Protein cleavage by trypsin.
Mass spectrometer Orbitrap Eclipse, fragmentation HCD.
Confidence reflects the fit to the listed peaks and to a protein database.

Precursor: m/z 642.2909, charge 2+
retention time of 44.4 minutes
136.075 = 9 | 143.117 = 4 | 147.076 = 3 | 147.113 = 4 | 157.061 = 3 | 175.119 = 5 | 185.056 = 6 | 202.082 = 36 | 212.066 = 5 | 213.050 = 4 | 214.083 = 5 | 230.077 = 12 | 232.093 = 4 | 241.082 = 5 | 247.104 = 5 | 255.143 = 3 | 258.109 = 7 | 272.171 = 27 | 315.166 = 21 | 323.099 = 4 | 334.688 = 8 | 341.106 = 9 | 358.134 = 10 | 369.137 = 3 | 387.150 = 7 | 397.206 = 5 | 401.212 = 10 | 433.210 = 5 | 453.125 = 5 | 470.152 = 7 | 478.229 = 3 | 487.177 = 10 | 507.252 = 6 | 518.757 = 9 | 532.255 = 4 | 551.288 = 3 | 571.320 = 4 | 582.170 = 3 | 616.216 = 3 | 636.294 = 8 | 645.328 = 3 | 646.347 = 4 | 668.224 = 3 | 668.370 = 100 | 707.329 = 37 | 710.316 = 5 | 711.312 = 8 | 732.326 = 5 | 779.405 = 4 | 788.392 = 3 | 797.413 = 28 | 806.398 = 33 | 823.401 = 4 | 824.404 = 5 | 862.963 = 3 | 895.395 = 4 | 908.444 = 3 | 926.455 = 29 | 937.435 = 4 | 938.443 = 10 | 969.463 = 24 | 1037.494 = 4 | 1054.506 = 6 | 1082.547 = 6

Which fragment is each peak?
175.119: y1 +R, 272.171: y2 +P, 401.212: y3 +E, 571.320: y5 +GL, 668.370: y6 +P, 334.688: y6^2, 797.413: y7 +E, 926.455: y8 +E, 1054.506: y9 +Q, 230.077: b2 +DN, 358.134: b3 +Q, 487.177: b4 +E, 616.216: b5 +E, 255.143: y2-NH3, 779.405: y7-H2O, 908.444: y8-H2O, 1037.494: y9-NH3, 518.757: y9-H2O^2, 212.066: b2-H2O, 213.050: b2-NH3, 341.106: b3-NH3, 470.152: b4-NH3, 202.082: a2, 258.109: internal QE, 369.137: internal QEE-H2O, 387.150: internal QEE, 397.206: internal EPGL

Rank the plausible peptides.
1. DNQEEPGLEPR 99%
Looks chimeric with: SNLYVAESTSGR, charge 2, m/z 642.31; its peaks: 315.166: b3, 478.229: b4, 507.252: y5, 636.294: y6, 707.329: y7, 806.398: y8, 969.463: y9, 1082.547: y10